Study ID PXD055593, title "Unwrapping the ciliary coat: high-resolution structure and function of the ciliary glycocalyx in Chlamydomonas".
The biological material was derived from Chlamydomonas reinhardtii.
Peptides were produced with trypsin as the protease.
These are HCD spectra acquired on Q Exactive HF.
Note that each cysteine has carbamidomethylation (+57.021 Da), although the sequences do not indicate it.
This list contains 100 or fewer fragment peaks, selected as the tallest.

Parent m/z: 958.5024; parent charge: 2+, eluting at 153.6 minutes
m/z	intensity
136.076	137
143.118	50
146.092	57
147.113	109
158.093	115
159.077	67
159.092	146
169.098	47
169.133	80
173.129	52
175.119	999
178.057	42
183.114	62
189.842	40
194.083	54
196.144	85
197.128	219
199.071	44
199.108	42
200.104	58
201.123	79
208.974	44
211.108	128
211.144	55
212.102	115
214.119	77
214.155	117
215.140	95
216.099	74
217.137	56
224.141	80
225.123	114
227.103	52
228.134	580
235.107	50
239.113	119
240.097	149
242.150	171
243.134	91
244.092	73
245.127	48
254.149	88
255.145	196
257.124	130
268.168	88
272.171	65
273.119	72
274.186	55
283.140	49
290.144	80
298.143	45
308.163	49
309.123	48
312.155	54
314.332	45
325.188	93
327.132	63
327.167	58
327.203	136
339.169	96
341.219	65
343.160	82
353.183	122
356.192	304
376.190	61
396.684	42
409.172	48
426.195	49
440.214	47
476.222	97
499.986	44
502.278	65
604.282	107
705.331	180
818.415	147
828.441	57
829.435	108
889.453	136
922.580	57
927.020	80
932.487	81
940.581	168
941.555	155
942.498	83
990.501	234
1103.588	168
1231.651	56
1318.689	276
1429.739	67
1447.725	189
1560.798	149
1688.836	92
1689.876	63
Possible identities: {"VQQLESQLTALTGAWDR": "confident, 99%"}
PTMs: none | Molecular formula: C83H134N24O28 | Calculated mass: 1914.9799 Da | Bond coverage: 14 of 16 | Precursor neutral mass: 1914.990 Da | Residues whose order the peaks leave open: V1-Q2, G13-A14
Labelled peaks: [(175.119, "y(1)"), (290.144, "y(2)"), (476.222, "y(3)"), (604.282, "y(5)"), (705.331, "y(6)"), (818.415, "y(7)"), (889.453, "y(8)"), (990.501, "y(9)"), (1103.588, "y(10)"), (1231.651, "y(11)"), (1318.689, "y(12)"), (1447.725, "y(13)"), (1560.798, "y(14)"), (1688.836, "y(15)"), (228.134, "b(2)"), (356.192, "b(3)"), (158.093, "y(1)-NH3"), (273.119, "y(2)-NH3"), (211.108, "b(2)-NH3"), (339.169, "b(3)-NH3"), (159.077, "int TG"), (197.128, "int LT-H2O"), (214.155, "int QL-CO"), (215.140, "int LT"), (216.099, "int SQ"), (225.123, "int LE-H2O"), (242.150, "int QL"), (243.134, "int LE"), (257.124, "int QQ"), (159.092, "imm(W)")]